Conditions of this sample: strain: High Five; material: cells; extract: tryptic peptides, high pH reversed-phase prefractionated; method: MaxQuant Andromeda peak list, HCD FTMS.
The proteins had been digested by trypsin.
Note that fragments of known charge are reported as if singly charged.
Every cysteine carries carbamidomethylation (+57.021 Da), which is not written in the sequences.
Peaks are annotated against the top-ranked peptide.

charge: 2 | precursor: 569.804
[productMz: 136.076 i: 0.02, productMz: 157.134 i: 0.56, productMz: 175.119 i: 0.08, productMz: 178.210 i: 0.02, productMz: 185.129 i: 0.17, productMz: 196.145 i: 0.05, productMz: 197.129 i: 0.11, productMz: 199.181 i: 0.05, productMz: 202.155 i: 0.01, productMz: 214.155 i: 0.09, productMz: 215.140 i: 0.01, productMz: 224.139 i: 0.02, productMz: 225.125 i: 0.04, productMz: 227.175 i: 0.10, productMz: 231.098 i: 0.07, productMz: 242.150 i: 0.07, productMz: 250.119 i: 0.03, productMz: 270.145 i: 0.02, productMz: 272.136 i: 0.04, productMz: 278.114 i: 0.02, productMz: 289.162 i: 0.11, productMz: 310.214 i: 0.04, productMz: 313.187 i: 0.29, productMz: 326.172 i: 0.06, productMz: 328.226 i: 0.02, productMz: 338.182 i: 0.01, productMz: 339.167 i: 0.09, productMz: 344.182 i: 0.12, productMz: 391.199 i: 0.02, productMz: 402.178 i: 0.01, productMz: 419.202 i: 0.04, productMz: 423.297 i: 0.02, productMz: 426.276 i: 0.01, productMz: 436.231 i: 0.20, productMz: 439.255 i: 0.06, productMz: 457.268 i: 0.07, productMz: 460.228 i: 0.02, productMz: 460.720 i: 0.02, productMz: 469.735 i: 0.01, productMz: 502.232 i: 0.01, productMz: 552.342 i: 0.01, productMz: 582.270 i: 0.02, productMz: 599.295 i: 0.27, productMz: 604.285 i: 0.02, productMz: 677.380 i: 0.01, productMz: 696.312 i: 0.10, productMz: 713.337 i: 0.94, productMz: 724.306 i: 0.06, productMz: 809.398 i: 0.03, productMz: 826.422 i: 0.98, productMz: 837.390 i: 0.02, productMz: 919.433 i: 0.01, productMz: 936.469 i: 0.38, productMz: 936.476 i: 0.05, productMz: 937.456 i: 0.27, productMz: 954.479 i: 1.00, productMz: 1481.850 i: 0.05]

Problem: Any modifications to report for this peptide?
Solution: No.

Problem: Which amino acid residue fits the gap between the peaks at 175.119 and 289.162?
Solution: Delta = 114.043; match: asparagine (N) (residue mass 114.043).

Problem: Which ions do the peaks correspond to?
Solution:
175.119	y1
289.162	y2
436.231	y3
599.295	y4
713.337	y5
826.422	y6
954.479	y7
185.129	b2
313.187	b3
426.276	b4
272.136	y2-NH3
419.202	y3-NH3
582.270	y4-NH3
696.312	y5-NH3
809.398	y6-NH3
937.456	y7-NH3
157.134	a2
214.155	int IQ-CO
242.150	int IQ
250.119	int NY-CO
278.114	int NY
391.199	int INY
136.076	imm Y

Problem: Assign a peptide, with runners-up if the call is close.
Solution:
- AIQINYFNR	0.99

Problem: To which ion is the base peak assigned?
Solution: m/z 954.479, ion y7, the last 7 residues (QINYFNR), charge 1+.

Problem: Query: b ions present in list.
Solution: b2, b3 and b4.